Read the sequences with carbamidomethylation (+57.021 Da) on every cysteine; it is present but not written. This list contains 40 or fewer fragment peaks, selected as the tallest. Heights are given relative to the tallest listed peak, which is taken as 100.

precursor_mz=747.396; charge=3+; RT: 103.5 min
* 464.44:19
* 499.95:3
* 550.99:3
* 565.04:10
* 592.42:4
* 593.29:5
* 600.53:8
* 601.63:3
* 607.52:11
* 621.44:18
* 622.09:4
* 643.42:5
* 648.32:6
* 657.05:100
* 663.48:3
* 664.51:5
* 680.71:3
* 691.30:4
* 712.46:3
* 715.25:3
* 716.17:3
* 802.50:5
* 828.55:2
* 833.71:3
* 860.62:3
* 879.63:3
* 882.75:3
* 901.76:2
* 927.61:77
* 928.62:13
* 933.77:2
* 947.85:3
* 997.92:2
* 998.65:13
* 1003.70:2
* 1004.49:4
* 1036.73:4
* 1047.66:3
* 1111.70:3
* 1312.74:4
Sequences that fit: unknown
Neutral mass: 2239.166 Da

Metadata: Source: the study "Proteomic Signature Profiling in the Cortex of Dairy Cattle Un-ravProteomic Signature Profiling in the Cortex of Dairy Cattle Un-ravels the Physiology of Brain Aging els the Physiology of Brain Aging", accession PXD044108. Material from Bos taurus was analysed. Experimental condition: material: brain cortex; health: healthy; treatment: adult (7-12 years). Proteins were cut into peptides with trypsin. Instrument = LTQ Orbitrap; fragmentation = CID. Low-resolution MS/MS; allow 0.5 m/z on fragment masses.